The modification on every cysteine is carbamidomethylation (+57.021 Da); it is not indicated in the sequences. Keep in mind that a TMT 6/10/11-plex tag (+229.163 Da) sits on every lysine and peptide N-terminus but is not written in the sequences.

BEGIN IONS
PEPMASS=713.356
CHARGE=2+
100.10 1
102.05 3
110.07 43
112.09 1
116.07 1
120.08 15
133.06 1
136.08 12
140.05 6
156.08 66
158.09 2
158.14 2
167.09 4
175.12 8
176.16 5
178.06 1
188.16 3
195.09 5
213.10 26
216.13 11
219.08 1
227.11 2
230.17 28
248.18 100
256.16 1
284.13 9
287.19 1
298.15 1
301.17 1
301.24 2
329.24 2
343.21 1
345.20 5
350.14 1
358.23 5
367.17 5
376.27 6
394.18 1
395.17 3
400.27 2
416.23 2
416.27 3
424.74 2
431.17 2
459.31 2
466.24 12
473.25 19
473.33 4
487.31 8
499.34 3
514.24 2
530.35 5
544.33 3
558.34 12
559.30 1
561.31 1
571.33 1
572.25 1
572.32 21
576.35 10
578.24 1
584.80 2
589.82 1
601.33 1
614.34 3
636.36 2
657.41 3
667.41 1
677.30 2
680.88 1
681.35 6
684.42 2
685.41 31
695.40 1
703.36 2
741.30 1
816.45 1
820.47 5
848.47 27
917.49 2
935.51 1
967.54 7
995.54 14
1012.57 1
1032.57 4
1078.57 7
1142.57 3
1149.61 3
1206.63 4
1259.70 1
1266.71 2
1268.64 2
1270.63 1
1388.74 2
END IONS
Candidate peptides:
- QDVIYFM[Oxidation]AGH: 0.99
Explained intensity: 58%
Cleavages seen: 9 of 9
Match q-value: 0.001
From protein: Histidine kinase/HSP90-like ATPase domain-containing protein (NEMVEDRAFT_v1g181671, A7RT97)
Location: 551-560
Observed mass: 1424.697 Da
Peak annotations: {"110.07": "imm. H", "120.08": "imm. F", "136.08": "imm. Y", "156.08": "y1", "195.09": "y2-H2O", "213.10": "y2", "219.08": "M[Oxidation]A internal", "230.17": "intact tag", "284.13": "y3", "358.23": "b1", "367.17": "y4-CH4SO", "431.17": "y4", "473.25": "b2", "514.24": "y5-CH4SO", "544.33": "a3", "572.32": "b3", "578.24": "y5", "657.41": "a4", "677.30": "y6-CH4SO", "681.35": "p-CH4SO^2", "685.41": "b4", "741.30": "y6", "820.47": "a5", "848.47": "b5", "967.54": "a6", "995.54": "b6", "1078.57": "b7-CH4SO", "1142.57": "b7", "1149.61": "b8-CH4SO", "1206.63": "b9-CH4SO", "1270.63": "b9"}

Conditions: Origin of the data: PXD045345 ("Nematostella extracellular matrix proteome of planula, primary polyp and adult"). Sample origin: Nematostella vectensis. Sample details: material: decellularized mesoglea (extracellular matrix). The protease used was trypsin. Run on Q Exactive.